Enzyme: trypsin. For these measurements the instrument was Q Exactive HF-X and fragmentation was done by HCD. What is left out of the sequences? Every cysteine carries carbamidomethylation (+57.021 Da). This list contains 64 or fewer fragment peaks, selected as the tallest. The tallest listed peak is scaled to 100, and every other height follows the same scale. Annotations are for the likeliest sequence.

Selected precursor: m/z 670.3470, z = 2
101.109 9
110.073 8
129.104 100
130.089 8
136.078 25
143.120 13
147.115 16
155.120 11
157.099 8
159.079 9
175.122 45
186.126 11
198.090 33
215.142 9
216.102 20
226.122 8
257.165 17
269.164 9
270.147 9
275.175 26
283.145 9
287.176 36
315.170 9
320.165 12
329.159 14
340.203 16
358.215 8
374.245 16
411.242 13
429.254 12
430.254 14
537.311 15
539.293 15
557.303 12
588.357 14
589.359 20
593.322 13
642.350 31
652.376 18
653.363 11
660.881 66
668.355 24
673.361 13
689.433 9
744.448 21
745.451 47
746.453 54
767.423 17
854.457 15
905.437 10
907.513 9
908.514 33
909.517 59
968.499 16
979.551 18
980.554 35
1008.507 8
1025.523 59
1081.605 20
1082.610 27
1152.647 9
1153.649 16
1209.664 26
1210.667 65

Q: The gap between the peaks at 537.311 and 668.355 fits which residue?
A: The separation is 131.044, consistent with methionine (M) at residue mass 131.040.

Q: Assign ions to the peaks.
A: 101.109 = K immonium | 129.104 = y1-H2O | 130.089 = y1-NH3 | 136.078 = Y immonium | 147.115 = y1 | 159.079 = b2 | 198.090 = b3-H2O | 216.102 = b3 | 257.165 = y3-H2O | 275.175 = y3 | 287.176 = a4 | 315.170 = b4 | 320.165 = int YVG | 374.245 = y4 | 537.311 = y5 | 668.355 = y6 | 767.423 = y7 | 854.457 = y8 | 968.499 = y9 | 1008.507 = y10-NH3 | 1025.523 = y10

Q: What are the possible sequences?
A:
* ASGVGNSVMYVGAK, 0.99

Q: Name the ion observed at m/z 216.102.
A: m/z 216.102 is b3: the first 3 residues (ASG), charge 1+.

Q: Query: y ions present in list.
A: y1, y3, y4, y5, y6, y7, y8, y9 and y10.

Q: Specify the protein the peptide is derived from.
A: Phosphoribosylformylglycinamidine synthase subunit PurL (purL, A0A1D2LE28, Brochothrix thermosphacta), residues 204 to 217.